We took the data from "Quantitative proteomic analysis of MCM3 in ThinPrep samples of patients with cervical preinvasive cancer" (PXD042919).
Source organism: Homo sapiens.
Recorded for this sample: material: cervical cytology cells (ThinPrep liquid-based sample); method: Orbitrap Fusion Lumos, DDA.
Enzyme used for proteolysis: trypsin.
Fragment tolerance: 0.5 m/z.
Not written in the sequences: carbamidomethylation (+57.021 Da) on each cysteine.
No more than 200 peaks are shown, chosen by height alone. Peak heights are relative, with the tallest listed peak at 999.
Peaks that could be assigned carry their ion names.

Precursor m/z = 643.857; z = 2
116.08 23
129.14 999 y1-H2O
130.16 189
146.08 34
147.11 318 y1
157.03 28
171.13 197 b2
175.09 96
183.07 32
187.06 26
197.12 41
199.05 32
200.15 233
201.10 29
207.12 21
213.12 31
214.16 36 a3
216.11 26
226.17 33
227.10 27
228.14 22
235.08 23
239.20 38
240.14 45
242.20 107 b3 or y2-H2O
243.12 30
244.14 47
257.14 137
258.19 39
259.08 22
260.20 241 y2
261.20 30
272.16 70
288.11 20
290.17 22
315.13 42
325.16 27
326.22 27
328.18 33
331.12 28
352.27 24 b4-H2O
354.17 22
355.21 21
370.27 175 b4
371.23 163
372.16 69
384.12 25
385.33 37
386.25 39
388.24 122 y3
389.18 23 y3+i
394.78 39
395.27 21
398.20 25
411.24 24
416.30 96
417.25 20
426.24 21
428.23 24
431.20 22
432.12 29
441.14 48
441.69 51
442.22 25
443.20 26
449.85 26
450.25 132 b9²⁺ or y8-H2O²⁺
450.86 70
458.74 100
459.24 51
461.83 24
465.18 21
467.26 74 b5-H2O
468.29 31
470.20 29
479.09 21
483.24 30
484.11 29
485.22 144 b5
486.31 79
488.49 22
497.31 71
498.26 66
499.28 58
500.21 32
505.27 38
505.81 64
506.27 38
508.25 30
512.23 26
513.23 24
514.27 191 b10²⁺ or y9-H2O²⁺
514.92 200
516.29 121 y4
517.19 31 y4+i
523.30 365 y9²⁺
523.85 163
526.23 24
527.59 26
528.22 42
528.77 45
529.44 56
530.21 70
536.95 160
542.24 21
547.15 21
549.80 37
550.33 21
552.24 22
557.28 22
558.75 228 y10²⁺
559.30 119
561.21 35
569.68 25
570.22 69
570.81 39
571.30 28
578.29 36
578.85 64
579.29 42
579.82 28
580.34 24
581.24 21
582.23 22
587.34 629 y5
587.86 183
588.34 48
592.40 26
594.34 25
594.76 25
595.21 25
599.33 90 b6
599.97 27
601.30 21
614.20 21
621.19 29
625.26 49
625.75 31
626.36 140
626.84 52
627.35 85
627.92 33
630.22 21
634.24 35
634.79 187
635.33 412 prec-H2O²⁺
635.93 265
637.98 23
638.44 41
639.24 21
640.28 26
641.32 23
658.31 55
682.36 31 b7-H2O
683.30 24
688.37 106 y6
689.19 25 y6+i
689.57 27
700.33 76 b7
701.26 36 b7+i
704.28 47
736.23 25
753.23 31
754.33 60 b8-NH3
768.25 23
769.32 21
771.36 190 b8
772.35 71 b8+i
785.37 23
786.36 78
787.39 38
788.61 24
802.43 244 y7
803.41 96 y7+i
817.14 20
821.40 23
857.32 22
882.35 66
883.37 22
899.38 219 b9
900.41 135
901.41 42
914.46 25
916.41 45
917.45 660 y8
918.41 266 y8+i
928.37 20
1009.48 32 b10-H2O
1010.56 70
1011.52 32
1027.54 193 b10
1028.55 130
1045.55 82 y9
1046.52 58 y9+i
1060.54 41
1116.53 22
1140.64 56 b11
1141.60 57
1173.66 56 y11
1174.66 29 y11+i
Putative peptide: LGAKDNTAQQIK - 0.99
Chemical formula: C54H95N17O19
Intensity explained: 49%
Cleavages seen: 11 of 11
Taxon: Homo sapiens
Measured neutral mass: 1285.699 Da
Order not shown by the fragments: none